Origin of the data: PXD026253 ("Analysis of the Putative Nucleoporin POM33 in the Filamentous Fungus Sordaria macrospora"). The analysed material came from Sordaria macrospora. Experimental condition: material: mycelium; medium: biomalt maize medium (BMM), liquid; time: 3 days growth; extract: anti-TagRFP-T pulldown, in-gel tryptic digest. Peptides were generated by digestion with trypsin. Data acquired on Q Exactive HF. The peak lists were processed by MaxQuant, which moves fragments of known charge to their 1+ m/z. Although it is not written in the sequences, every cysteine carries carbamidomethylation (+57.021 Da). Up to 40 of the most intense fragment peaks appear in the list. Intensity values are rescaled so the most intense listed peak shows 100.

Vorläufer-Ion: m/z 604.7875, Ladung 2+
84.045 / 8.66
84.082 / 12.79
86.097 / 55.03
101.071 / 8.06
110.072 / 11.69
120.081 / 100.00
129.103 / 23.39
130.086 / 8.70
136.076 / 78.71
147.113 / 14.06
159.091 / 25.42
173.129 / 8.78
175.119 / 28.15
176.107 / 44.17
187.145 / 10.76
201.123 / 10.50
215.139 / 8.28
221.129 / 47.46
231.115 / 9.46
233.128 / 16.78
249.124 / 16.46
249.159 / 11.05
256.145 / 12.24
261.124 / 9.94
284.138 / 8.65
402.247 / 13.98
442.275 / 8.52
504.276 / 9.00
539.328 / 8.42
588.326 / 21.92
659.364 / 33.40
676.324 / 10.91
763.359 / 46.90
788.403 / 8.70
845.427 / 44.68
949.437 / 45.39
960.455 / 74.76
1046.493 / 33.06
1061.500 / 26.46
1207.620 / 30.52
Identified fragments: 120.081 is immonium F, 960.455 is y_8, 86.097 is immonium L/I, 221.129 is a_2, 845.427 is y_7, 659.364 is y_5, 175.119 is y_1, 1061.500 is y_9, 159.091 is immonium W, 588.326 is y_4, 249.124 is b_2, 402.247 is y_3, 231.115 is b_2-H2O, 788.403 is y_6, 84.045 is immonium E-H2O
Proposed peptides:
1) FTDGEAWLNR (prob. 99%)
Modifications: none; Formula: C54H77N15O17; Calculated mass: 1207.5622 Da; Precursor error: -1.4 ppm; Share of listed intensity explained: 51%; Backbone bonds with an ion: 8 of 9; Organism: Sordaria macrospora; Order not shown by the fragments: L8-N9